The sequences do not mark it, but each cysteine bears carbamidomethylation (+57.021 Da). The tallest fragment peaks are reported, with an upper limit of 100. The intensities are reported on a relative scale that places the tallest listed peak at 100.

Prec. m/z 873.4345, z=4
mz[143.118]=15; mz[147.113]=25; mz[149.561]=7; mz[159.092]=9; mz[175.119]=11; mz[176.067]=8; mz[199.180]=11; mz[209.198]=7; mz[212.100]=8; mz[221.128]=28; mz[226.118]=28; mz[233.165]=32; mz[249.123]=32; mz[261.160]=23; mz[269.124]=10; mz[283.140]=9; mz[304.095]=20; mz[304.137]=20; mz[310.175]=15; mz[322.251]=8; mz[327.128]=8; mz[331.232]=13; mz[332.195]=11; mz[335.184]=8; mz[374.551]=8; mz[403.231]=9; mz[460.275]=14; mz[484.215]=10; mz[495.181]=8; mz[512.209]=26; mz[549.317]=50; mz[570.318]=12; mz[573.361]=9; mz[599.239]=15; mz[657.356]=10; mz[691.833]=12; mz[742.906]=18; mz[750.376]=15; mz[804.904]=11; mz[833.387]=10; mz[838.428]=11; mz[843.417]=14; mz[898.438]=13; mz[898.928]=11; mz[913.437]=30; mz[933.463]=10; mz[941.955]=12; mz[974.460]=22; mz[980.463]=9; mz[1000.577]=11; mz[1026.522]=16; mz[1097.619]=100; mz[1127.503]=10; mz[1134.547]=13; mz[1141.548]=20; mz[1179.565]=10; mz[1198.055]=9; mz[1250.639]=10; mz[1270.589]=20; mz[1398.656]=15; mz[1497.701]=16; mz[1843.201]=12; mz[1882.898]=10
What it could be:
1. FNGGGHINHSIFWTNLSPNGGGEPQGELLEAIK, 0.90
Mass error: +0.7 ppm | Intensity explained: 34% | Backbone bonds with an ion: 9 of 32 | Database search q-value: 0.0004 | Protein: Superoxide dismutase [Mn], mitochondrial (SOD2, P41976) | Position in protein: 90-122 | Species: Bos taurus | Measured neutral mass: 3489.709 Da | Order not shown by the fragments: F1-I11, F12-L16, P18-E23, Q25-L28, A31-I32
Peak assignments: y1 at 147.113, y3 at 331.232, y4 at 460.275, y5 at 573.361, y9 at 1000.577, y10 at 1097.619, y10²⁺ at 549.317, y16²⁺ at 804.904, b11 at 1134.547, b16²⁺ at 898.438, b17 at 1882.898, b17²⁺ at 941.955, b15-NH3²⁺ at 833.387, int. PNG at 269.124, int. PQG at 283.140, int. PNGGGE at 512.209, imm. W at 159.092

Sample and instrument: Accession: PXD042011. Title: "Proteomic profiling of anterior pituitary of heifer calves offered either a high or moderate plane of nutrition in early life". Sample species: Bos taurus. Conditions of this sample: material: anterior pituitary; treatment: high plane of nutrition; time: 21 weeks of age. The protease here was trypsin. Acquisition details: instrument Q Exactive HF, fragmentation HCD.